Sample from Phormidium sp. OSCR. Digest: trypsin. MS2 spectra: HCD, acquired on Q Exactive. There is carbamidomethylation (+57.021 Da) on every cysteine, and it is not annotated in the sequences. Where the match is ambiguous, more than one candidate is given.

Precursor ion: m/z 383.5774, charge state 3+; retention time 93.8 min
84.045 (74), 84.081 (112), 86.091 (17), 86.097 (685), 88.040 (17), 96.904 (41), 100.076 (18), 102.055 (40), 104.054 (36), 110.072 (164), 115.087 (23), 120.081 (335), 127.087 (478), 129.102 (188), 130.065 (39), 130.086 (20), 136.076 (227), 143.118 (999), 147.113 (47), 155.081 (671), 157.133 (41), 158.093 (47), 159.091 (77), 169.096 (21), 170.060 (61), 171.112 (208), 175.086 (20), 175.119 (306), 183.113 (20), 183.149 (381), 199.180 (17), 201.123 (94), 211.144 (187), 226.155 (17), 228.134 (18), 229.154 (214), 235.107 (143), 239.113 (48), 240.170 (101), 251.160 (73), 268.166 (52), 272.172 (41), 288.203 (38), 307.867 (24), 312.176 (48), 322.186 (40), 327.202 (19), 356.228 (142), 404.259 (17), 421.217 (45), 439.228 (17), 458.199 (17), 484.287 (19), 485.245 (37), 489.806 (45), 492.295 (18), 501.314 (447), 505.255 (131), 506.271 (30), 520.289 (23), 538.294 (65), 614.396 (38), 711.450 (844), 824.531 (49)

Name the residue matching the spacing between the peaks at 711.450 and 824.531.
The step is 113.081; leucine or isoleucine (L/I) has residue mass 113.084 and matches it.

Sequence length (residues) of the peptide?
11 residues in total.

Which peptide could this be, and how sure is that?
AVGPIPLPTKR
Conf.: high, 99%
Not ruled out: n/a

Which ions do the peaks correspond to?
- 84.081: imm(K-NH3)
- 86.097: imm(L/I)
- 127.087: internal GP-CO
- 143.118: a2
- 155.081: internal GP
- 158.093: y1-NH3
- 171.112: b2
- 175.119: y1
- 183.149: internal PI-CO
- 211.144: internal PI
- 228.134: b3
- 251.160: y4++
- 268.166: internal GPI
- 307.867: y8+++
- 327.202: internal PTK
- 356.228: y6++
- 404.259: y3
- 484.287: y4-NH3
- 489.806: y9++
- 501.314: y4
- 614.396: y5
- 711.450: y6
- 824.531: y7